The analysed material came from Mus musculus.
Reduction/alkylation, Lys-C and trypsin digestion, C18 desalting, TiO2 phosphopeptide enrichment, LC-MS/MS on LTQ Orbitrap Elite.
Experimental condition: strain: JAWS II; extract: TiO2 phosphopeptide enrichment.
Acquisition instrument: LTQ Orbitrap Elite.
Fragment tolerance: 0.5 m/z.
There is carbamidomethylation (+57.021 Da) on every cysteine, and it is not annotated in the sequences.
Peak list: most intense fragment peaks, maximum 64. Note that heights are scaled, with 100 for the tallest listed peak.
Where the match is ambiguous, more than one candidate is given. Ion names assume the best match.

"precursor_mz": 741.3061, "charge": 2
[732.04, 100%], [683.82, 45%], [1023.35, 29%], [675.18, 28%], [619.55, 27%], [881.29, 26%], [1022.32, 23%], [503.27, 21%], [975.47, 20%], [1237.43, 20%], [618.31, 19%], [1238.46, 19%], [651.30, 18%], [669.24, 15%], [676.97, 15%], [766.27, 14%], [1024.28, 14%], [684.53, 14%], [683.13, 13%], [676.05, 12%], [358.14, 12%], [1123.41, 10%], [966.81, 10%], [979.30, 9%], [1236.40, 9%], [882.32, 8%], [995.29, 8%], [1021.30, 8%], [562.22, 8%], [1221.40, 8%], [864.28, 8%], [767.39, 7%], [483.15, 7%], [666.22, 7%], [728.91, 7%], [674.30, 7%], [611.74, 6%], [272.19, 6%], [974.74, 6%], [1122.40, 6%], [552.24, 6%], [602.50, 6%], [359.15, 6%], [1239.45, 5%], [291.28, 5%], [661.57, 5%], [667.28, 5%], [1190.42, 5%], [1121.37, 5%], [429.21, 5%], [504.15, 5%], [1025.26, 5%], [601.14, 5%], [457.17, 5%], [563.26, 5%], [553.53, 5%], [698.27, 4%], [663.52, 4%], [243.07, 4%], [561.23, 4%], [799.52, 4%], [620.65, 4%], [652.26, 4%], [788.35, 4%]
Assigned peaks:
- 503.27: y4
- 618.31: y5 +D
- 483.15: b3 +RYY
- 864.28: b6 +S(+79.97)VD
- 979.30: b7 +D
- 1221.40: b9 +NQ
- 243.07: y2-H2O
- 358.14: y6-H2O(2+)
- 552.24: b4-H3PO4
- 651.30: b5-H3PO4
- 766.27: b6-H3PO4
- 881.29: b7-H3PO4
- 995.29: b8-H3PO4
- 1123.41: b9-H3PO4
- 562.22: b9-H3PO4(2+)
- 1237.43: b10-H3PO4
- 619.55: b10-H3PO4(2+)
- 732.04: p-H2O(2+)
- 504.15: y4 iso1
- 652.26: b5-H3PO4 iso1
- 767.39: b6-H3PO4 iso1
- 882.32: b7-H3PO4 iso1
- 1238.46: b10-H3PO4 iso1
Candidate: RYYS(+79.97)VDDNQNK (confident)
Calculated monoisotopic mass: 1480.5984 Da | Share of listed intensity explained: 48% | From protein: Nuclear receptor coactivator 7 (Ncoa7, Q6DFV7) | Observed mass: 1480.598 Da